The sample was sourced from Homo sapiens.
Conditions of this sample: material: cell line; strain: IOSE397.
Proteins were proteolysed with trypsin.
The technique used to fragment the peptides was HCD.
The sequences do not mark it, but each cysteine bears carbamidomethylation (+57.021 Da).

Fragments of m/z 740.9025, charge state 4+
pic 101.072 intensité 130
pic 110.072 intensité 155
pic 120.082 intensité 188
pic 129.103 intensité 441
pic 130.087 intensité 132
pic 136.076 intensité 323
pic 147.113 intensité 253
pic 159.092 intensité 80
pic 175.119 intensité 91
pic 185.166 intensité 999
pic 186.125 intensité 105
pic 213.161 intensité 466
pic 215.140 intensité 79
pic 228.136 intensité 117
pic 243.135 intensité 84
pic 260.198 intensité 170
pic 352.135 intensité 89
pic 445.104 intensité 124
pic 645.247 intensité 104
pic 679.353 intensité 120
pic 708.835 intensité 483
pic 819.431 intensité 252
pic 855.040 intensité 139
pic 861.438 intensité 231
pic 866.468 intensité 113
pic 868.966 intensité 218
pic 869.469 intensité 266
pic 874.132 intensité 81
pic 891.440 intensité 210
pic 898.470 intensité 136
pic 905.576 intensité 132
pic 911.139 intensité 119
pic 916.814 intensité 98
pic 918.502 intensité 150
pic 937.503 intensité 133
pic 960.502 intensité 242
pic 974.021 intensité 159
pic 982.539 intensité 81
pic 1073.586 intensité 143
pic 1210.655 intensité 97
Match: VLEDGKQQVQVVGLQEHLVNSADDVIK, 90%
Modifications: none
Formula: C128H214N36O44
Error: +6.6 ppm
From protein: Kinesin-like protein KIF2C (KIF2C, Q99661)
Taxon: Homo sapiens
Fragment annotation: 101.072 immonium Q, 110.072 immonium H, 129.103 y1-H2O, 130.087 y1-NH3, 147.113 y1, 185.166 a2, 186.125 int. GK, 213.161 b2, 215.140 int. LE-CO, 228.136 int. QV, 243.135 int. LE, 260.198 y2, 819.431 y15++, 861.438 y8, 868.966 y16++, 869.469 y16++ M+1, 898.470 b8, 916.814 y25+++, 918.502 y17++, 960.502 y9, 974.021 y18-NH3++, 982.539 y18++, 1073.586 y10, 1210.655 y11